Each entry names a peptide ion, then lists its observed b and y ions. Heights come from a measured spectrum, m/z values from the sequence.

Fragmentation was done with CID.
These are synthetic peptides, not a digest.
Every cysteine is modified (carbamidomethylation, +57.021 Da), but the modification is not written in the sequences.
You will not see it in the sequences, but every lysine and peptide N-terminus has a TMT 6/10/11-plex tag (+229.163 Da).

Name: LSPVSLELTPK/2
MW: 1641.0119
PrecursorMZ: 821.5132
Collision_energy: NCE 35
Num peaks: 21
343.254 17 b1
376.276 18 y1
430.286 28 b2
465.297 1 y6 2+
473.328 100 y2
508.813 1 y7 2+
527.339 1 b3
574.376 19 y3
626.407 15 b4
687.460 22 y4
713.440 18 b5
826.524 5 b6
929.587 8 y6
955.566 34 b7
1016.619 16 y7
1068.650 29 b8
1115.687 2 y8
1169.698 45 b9
1212.740 33 y9
1266.751 1 b10
1299.772 19 y10

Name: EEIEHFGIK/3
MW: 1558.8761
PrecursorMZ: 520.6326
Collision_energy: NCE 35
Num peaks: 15
347.228 1 y4 2+
376.276 22 y1
415.758 12 y5 2+
434.224 100 b5 2+
488.255 7 b2
489.360 12 y2
507.758 16 b6 2+
536.269 26 b7 2+
546.381 59 y3
592.811 11 b8 2+
601.339 6 b3
693.450 36 y4
730.382 36 b4
830.509 1 y5
867.441 9 b5

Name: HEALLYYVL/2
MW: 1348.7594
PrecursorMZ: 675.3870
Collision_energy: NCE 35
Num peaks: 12
231.170 1 y2
394.234 2 y3
397.242 5 b5 2+
478.774 36 b6 2+
557.297 2 y4
560.305 100 b7 2+
567.309 2 b3
609.840 60 b8 2+
680.393 1 b4
793.477 10 b5
956.540 13 b6
1119.604 6 b7

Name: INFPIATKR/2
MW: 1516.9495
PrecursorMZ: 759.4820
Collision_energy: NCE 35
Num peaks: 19
343.254 29 b1
457.297 53 b2
457.803 9 y6 2+
531.337 8 y7 2+
532.377 8 y2
588.359 17 y8 2+
604.366 63 b3
633.424 9 y3
672.426 25 b8 2+
701.418 9 b4
704.462 17 y4
814.502 9 b5
817.546 8 y5
885.540 9 b6
914.598 100 y6
986.587 6 b7
1061.667 31 y7
1175.710 84 y8
1343.845 23 b8

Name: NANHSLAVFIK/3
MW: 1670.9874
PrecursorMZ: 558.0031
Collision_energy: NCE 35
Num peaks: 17
333.680 5 b4 2+
368.252 7 y4 2+
376.276 24 y1
377.196 23 b5 2+
433.738 21 b6 2+
460.313 3 y6 2+
469.256 100 b7 2+
489.360 30 y2
518.790 78 b8 2+
529.293 3 b3
592.325 27 b9 2+
636.428 51 y3
648.867 11 b10 2+
666.352 3 b4
735.497 20 y4
806.534 13 y5
919.618 3 y6

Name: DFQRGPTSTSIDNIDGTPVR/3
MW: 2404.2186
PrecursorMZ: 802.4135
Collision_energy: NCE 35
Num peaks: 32
345.197 6 b1
371.240 2 y3
388.716 4 b4 2+
492.266 2 b2
529.309 52 y5
559.793 1 b8 2+
610.317 3 b9 2+
620.324 3 b3
644.336 8 y6
653.833 8 b10 2+
710.375 6 b11 2+
757.420 3 y7
767.889 83 b12 2+
776.425 4 b4
786.897 3 y15 2+
815.408 2 y16 2+
824.910 17 b13 2+
871.463 27 y8
881.452 7 b14 2+
930.500 10 b6
938.966 100 b15 2+
967.476 4 b16 2+
986.490 8 y9
1018.000 8 b17 2+
1031.547 13 b7
1066.526 1 b18 2+
1099.574 3 y10
1116.061 4 b19 2+
1186.606 3 y11
1287.654 1 y12
1374.686 1 y13
1629.808 1 y16

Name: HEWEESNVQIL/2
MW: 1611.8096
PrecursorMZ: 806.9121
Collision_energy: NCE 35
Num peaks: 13
373.245 2 y3
496.272 1 b2
571.259 12 b7 2+
620.793 29 b8 2+
682.351 1 b3
684.823 74 b9 2+
741.365 100 b10 2+
811.394 1 b4
940.436 3 b5
1027.468 2 b6
1141.511 3 b7
1240.580 14 b8
1368.638 2 b9

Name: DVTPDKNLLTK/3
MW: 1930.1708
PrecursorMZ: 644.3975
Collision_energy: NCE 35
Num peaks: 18
345.197 12 b1
376.276 7 y1
444.266 9 b2
477.323 15 y2
545.313 13 b3
557.829 6 b6 2+
587.900 100 y6 2+
590.407 13 y3
614.851 19 b7 2+
671.393 21 b8 2+
693.940 27 y8 2+
703.492 6 y4
727.935 31 b9 2+
744.464 13 y9 2+
757.393 48 b5
778.458 3 b10 2+
793.998 20 y10 2+
817.534 4 y5

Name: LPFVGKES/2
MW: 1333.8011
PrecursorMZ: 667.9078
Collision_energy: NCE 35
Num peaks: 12
343.254 37 b1
496.784 6 y7 2+
550.865 4 b6 2+
587.375 4 b3
592.350 2 y3
615.387 22 b7 2+
649.372 13 y4
686.444 5 b4
743.465 1 b5
748.440 7 y5
895.509 3 y6
992.561 100 y7

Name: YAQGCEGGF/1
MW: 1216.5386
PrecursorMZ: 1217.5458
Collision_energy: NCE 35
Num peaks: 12
393.234 20 b1
464.271 26 b2
569.202 1 y5
592.329 49 b3
626.224 3 y6
649.351 23 b4
754.282 3 y7
809.381 40 b5
825.320 10 y8
938.424 100 b6
995.445 50 b7
1052.467 63 b8